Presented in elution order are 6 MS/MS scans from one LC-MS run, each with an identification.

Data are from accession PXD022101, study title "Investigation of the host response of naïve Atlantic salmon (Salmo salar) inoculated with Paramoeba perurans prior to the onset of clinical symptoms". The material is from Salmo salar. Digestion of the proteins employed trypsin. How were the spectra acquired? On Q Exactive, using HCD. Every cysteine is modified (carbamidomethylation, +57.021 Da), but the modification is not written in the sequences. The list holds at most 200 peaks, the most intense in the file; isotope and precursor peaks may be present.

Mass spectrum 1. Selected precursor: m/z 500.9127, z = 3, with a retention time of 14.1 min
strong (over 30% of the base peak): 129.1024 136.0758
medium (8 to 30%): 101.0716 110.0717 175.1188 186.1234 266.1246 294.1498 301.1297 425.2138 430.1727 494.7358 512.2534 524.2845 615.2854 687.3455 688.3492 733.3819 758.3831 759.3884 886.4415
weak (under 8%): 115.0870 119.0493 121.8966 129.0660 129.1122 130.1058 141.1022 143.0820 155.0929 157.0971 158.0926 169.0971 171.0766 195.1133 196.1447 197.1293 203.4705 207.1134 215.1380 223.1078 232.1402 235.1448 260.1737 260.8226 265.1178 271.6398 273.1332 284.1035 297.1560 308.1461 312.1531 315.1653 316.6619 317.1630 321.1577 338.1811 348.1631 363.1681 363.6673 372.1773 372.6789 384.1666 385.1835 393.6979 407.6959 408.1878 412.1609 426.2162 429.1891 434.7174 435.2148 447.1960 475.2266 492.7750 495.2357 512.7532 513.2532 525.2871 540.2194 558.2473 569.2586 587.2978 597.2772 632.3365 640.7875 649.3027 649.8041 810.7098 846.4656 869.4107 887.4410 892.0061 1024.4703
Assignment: GKEYHQAYVSYR
Reliability: secure, 99%
Intensity explained: 58%
Protein match: Alpha-2-macroglobulin isoform X2 (LOC106612536, A0ABM3FAW6)
Peaks accounted for: Q immonium 101.0716 | H immonium 110.0717 | R immonium 129.1122 | Y immonium 136.0758 | y1-NH3 158.0926 | b2-NH3 169.0971 | y1 175.1188 | b2 186.1234 | internal-HQ 266.1246 | internal-YH-CO 273.1332 | b3-H2O 297.1560 | internal-YH 301.1297 | b5²⁺ 308.1461 | b3 315.1653 | y2-NH3 321.1577 | y2 338.1811 | b6-H2O²⁺ 363.1681 | b6-H2O²⁺ iso1 363.6673 | b6²⁺ 372.1773 | b6²⁺ iso1 372.6789 | b7²⁺ 407.6959 | y3-NH3 408.1878 | internal-EYH-H2O 412.1609 | y3 425.2138 | y3 iso1 426.2162 | internal-YHQ 429.1891 | internal-EYH 430.1727 | y7-H2O²⁺ 434.7174 | y7-H2O²⁺ iso1 435.2148 | y8²⁺ 512.2534 | y8²⁺ iso1 512.7532 | y8²⁺ iso2 513.2532 | y4 524.2845 | y4 iso1 525.2871 | b5-H2O 597.2772 | b5 615.2854 | y10-H2O²⁺ 649.3027 | y10-H2O²⁺ iso1 649.8041 | y5 687.3455 | y5 iso1 688.3492 | y6 758.3831 | y6 iso1 759.3884 | y7-NH3 869.4107 | y7 886.4415 | y7 iso1 887.4410

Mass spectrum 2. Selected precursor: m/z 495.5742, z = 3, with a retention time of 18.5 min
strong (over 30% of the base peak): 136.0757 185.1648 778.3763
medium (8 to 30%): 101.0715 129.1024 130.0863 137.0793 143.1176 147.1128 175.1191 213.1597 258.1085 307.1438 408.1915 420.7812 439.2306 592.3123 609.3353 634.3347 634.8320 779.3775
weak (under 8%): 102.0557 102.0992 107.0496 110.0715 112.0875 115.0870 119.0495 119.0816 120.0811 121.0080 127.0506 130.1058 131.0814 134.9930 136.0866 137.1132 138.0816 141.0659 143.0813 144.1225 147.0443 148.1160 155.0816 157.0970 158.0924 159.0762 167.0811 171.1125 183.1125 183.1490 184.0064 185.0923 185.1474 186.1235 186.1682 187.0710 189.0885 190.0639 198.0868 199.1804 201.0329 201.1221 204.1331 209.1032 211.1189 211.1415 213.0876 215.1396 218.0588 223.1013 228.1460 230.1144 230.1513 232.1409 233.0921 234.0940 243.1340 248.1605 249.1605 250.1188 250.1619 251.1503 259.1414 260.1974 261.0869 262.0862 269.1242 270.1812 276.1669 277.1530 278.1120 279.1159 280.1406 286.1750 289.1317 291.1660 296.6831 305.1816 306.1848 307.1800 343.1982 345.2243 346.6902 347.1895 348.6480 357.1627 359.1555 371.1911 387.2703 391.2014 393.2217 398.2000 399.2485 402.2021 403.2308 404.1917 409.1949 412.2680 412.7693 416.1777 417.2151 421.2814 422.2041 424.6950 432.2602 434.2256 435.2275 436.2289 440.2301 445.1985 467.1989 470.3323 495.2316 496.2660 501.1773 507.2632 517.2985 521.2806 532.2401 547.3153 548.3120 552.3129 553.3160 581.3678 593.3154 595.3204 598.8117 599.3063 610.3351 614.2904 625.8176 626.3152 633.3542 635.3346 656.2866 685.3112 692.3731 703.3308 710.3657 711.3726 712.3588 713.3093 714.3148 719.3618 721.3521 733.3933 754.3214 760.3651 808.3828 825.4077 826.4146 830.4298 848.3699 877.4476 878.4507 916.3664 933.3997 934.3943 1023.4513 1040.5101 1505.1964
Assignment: GCARPGNYGIYTR
Reliability: secure, 99%
Intensity explained: 27%
Protein match: Coagulation factor VII (f7, A0A1S3MXD2)
Peaks accounted for: R-NH3 immonium 112.0875 | Y immonium 136.0757 | Y immonium iso1 137.0793 | Y immonium iso2 138.0816 | y1-NH3 158.0924 | y1 175.1191 | a2 190.0639 | b2 218.0588 | b4²⁺ 223.1013 | y2-NH3 259.1414 | internal-PGN 269.1242 | y2 276.1669 | b7-NH3²⁺ 348.6480 | b7²⁺ 357.1627 | y3-NH3 422.2041 | y3 439.2306 | y3 iso1 440.2301 | b4 445.1985 | b9²⁺ 467.1989 | y4 552.3129 | y4 iso1 553.3160 | y5-NH3 592.3123 | y5-NH3 iso1 593.3154 | y10²⁺ 598.8117 | y5 609.3353 | y5 iso1 610.3351 | y11-NH3²⁺ 625.8176 | y11-NH3²⁺ iso1 626.3152 | y11²⁺ 634.3347 | y11²⁺ iso1 634.8320 | y11²⁺ iso2 635.3346 | b7 713.3093 | b7 iso1 714.3148 | b9-NH3 916.3664 | b9 933.3997 | y9 1040.5101
Probably co-isolated: LVGEAITCK [z=2] - y1 147.1128 | b2 213.1597 | b3 270.1812 | y2 307.1438 | y3 408.1915 | y6 721.3521 | y7 778.3763 | y8 877.4476

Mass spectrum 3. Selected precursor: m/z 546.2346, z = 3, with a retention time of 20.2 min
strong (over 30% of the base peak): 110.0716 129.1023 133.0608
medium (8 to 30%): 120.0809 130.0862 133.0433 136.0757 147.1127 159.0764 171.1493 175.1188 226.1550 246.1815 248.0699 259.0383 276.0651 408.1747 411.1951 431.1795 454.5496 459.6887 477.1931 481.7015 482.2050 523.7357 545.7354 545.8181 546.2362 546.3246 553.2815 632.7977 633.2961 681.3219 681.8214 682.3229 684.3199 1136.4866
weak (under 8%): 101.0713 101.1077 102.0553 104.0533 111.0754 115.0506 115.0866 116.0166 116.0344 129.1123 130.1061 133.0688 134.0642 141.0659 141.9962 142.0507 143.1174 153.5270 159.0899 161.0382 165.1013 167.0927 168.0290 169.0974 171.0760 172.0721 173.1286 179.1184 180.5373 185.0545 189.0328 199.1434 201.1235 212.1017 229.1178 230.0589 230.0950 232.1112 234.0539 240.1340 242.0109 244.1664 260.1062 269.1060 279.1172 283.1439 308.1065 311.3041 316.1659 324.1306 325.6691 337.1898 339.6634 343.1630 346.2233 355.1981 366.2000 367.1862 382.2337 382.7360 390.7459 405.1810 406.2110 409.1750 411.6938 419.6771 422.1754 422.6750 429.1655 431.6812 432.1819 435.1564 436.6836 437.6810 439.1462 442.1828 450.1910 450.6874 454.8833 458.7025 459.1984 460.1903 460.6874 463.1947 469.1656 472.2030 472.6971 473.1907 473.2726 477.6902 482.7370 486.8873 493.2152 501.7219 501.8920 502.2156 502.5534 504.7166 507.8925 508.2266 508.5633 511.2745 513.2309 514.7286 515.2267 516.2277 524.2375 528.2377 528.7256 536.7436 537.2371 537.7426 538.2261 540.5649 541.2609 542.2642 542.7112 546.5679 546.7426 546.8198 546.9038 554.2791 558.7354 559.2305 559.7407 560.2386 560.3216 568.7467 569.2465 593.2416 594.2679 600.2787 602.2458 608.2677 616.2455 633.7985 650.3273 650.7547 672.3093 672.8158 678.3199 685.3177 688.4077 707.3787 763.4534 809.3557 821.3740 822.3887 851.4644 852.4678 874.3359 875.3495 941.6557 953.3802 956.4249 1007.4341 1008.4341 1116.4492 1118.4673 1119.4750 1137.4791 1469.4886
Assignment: DCPKEGEHMFCVK
Reliability: secure, 99%
Intensity explained: 43%
Protein match: Complement component C6 (CO6, C0H9G0)
Peaks accounted for: K immonium 101.1077 | E immonium 102.0553 | M immonium 104.0533 | H immonium 110.0716 | H immonium iso1 111.0754 | F immonium 120.0809 | y1-H2O 129.1023 | y1-NH3 130.0862 | y1-H2O iso1 130.1061 | C(cam) immonium 133.0433 | y1 147.1127 | y2 246.1815 | a2 248.0699 | b2 276.0651 | internal-GEH 324.1306 | internal-PKE-H2O 337.1898 | internal-PKE 355.1981 | y3 406.2110 | y6²⁺ 411.1951 | y6²⁺ iso1 411.6938 | internal-MFC 439.1462 | y11³⁺ 454.5496 | y11³⁺ iso1 454.8833 | b8²⁺ 477.1931 | b8²⁺ iso1 477.6902 | y12³⁺ 507.8925 | y12³⁺ iso1 508.2266 | y12³⁺ iso2 508.5633 | internal-CPKE 515.2267 | internal-CPKE iso1 516.2277 | precursor-NH3³⁺ 540.5649 | internal-PKEGE 541.2609 | internal-PKEGE iso1 542.2642 | b9²⁺ 542.7112 | precursor³⁺ 546.2362 | precursor³⁺ iso1 546.5679 | precursor³⁺ iso2 546.9038 | y4 553.2815 | y9-H2O²⁺ 559.7407 | y9-H2O²⁺ iso1 560.2386 | y9²⁺ 568.7467 | y9²⁺ iso1 569.2465 | b10²⁺ 616.2455 | y10²⁺ 632.7977 | y10²⁺ iso1 633.2961 | y10²⁺ iso2 633.7985 | y11-H2O²⁺ 672.3093 | y11-H2O²⁺ iso1 672.8158 | internal-PKEGEH 678.3199 | y11²⁺ 681.3219 | y11²⁺ iso1 681.8214 | y11²⁺ iso2 682.3229 | y5 684.3199 | y5 iso1 685.3177 | y6 821.3740 | b8 953.3802 | y8 1007.4341 | y8 iso1 1008.4341 | y9-H2O 1118.4673 | y9-H2O iso1 1119.4750 | y9 1136.4866

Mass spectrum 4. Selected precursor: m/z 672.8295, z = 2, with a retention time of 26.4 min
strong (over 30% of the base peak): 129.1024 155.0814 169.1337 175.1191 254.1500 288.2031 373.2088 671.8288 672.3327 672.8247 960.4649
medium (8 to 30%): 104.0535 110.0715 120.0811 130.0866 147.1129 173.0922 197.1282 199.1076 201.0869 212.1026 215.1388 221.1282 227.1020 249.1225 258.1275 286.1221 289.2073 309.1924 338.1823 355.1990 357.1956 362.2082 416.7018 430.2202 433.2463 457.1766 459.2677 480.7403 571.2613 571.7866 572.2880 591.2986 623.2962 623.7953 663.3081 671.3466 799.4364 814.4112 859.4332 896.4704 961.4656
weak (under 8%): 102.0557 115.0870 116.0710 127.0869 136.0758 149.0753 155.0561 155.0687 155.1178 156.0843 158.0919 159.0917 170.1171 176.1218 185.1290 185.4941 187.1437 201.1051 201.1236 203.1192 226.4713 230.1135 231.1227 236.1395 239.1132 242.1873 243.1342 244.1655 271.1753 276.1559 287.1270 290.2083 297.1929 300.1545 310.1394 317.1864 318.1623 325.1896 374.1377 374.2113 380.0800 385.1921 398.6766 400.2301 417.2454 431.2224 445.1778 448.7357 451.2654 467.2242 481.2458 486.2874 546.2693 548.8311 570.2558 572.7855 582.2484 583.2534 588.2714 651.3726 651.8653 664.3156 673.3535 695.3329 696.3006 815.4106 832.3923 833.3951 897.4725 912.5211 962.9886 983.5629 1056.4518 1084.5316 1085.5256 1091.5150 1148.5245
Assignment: VPGMPEM[+15.9949]TLPEK
Reliability: secure, 99%
Intensity explained: 32%
Protein match: Apolipoprotein B-100 isoform X1 (apobb.1, A0A1S3M8X5)
Peaks accounted for: E immonium 102.0557 | M immonium 104.0535 | y1-H2O 129.1024 | y1-NH3 130.0866 | y1 147.1129 | a2 169.1337 | b2 197.1282 | b3-H2O 236.1395 | b3 254.1500 | y2 276.1559 | internal-PGM 286.1221 | internal-PGM iso1 287.1270 | y3-H2O 355.1990 | a4 357.1956 | y3 373.2088 | internal-PEM[+15.9949] 374.1377 | y3 iso1 374.2113 | b4 385.1921 | y8²⁺ 480.7403 | y8²⁺ iso1 481.2458 | y4 486.2874 | internal-PEM[+15.9949]TL 588.2714 | y11-CH4SO²⁺ 591.2986 | y11²⁺ 623.2962 | y11²⁺ iso1 623.7953 | y8-CH4SO 896.4704 | y8-CH4SO iso1 897.4725 | y8 960.4649 | y8 iso1 961.4656 | y10-CH4SO 1084.5316 | y10-CH4SO iso1 1085.5256 | y9 1091.5150 | y10 1148.5245

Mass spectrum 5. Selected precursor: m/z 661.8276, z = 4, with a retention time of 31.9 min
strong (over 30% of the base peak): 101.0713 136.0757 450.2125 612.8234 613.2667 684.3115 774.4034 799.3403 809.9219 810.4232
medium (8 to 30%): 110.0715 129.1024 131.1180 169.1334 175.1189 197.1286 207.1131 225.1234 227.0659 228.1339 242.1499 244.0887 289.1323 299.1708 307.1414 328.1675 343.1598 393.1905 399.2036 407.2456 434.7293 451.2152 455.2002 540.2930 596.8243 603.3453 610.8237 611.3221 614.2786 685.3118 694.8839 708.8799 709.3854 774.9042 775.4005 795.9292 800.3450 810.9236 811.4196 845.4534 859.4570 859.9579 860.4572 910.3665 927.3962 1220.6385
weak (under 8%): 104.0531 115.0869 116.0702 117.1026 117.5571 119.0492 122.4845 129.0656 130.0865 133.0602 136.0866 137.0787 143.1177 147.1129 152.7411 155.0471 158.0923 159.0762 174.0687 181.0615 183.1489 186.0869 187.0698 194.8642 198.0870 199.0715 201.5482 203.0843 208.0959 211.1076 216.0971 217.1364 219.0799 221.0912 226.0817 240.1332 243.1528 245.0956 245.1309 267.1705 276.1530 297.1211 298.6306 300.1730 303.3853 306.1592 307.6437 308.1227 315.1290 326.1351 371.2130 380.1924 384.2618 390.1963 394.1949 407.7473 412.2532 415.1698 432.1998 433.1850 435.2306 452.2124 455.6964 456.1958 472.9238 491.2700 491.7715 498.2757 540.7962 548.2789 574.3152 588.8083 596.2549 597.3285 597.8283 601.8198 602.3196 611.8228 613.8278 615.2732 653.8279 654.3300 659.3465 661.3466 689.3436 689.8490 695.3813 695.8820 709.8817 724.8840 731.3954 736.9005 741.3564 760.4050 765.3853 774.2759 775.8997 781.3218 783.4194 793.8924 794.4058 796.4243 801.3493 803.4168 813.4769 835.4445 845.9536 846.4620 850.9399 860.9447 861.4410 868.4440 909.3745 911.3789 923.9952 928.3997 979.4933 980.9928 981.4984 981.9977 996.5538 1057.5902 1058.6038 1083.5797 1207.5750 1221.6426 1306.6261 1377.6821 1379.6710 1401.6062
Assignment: LQGLKDQVNSHPVMAVQDAYGSMR
Reliability: secure, 99%
Intensity explained: 64%
Protein match: Inter-alpha-trypsin inhibitor heavy chain H3 isoform X2 (LOC106565161, A0A1S3L9E1)
Peaks accounted for: Q immonium 101.0713 | M immonium 104.0531 | H immonium 110.0715 | Y immonium 136.0757 | Y immonium iso1 137.0787 | y1-NH3 158.0923 | internal-DA-CO 159.0762 | internal-PV-CO 169.1334 | y1 175.1189 | internal-QG 186.0869 | internal-DA 187.0698 | internal-PV 197.1286 | internal-MA 203.0843 | internal-SM 219.0799 | internal-YG 221.0912 | b2-NH3 225.1234 | internal-QV 228.1339 | b2 242.1499 | b2 iso1 243.1528 | y2-NH3 289.1323 | y5-NH3²⁺ 298.6306 | b3 299.1708 | b3 iso1 300.1730 | y2 306.1592 | y5²⁺ 307.1414 | y5²⁺ iso1 307.6437 | internal-YGS 308.1227 | internal-QDA 315.1290 | internal-PVM 328.1675 | internal-DQV 343.1598 | a4 384.2618 | y3 393.1905 | y3 iso1 394.1949 | internal-PVMA 399.2036 | b4 412.2532 | y4-H2O 432.1998 | y4-NH3 433.1850 | y4 450.2125 | y4 iso1 451.2152 | y8-H2O²⁺ 455.2002 | b13³⁺ 472.9238 | internal-PVMAV 498.2757 | y5-NH3 596.2549 | b11-H2O²⁺ 601.8198 | b11-H2O²⁺ iso1 602.3196 | b11²⁺ 610.8237 | b11²⁺ iso1 611.3221 | b11²⁺ iso2 611.8228 | b12²⁺ 659.3465 | y6 684.3115 | y6 iso1 685.3118 | b13²⁺ 708.8799 | b13²⁺ iso1 709.3854 | b13²⁺ iso2 709.8817 | b14²⁺ 774.4034 | b14²⁺ iso1 774.9042 | b14²⁺ iso2 775.4005 | b14²⁺ iso3 775.8997 | y7-H2O 781.3218 | y7 799.3403 | y7 iso1 800.3450 | y7 iso2 801.3493 | b15²⁺ 809.9219 | b15²⁺ iso1 810.4232 | b15²⁺ iso2 810.9236 | b15²⁺ iso3 811.4196 | b16-NH3²⁺ 850.9399 | b16²⁺ 859.4570 | b16²⁺ iso1 859.9579 | b16²⁺ iso2 860.4572 | y8-NH3 910.3665 | y8 927.3962 | y8 iso1 928.3997 | b18²⁺ 980.9928 | b18²⁺ iso1 981.4984 | b18²⁺ iso2 981.9977 | b9 996.5538 | b10 1083.5797 | b11 1220.6385 | b11 iso1 1221.6426

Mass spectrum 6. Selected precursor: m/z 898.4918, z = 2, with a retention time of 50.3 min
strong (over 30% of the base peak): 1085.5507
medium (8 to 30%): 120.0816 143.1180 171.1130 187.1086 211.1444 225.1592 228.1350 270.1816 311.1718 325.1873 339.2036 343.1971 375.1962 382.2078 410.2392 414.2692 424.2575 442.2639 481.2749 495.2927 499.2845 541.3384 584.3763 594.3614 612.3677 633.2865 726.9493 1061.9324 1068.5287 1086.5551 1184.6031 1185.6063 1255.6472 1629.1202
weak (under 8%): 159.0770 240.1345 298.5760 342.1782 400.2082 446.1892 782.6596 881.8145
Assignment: GIVSALAVPLLEEENNK
Reliability: probable, 90%
Intensity explained: 61%
Peaks accounted for: a2 143.1180 | internal-SA 159.0770 | b2 171.1130 | internal-VS 187.1086 | internal-PL 211.1444 | b3 270.1816 | b4-H2O 339.2036 | internal-SALA 343.1971 | y3 375.1962 | b5-H2O 410.2392 | b6 541.3384 | a7 584.3763 | b7-H2O 594.3614 | b7 612.3677 | y5 633.2865 | y9-NH3 1068.5287 | y9 1085.5507 | y9 iso1 1086.5551 | y10 1184.6031 | y10 iso1 1185.6063 | y11 1255.6472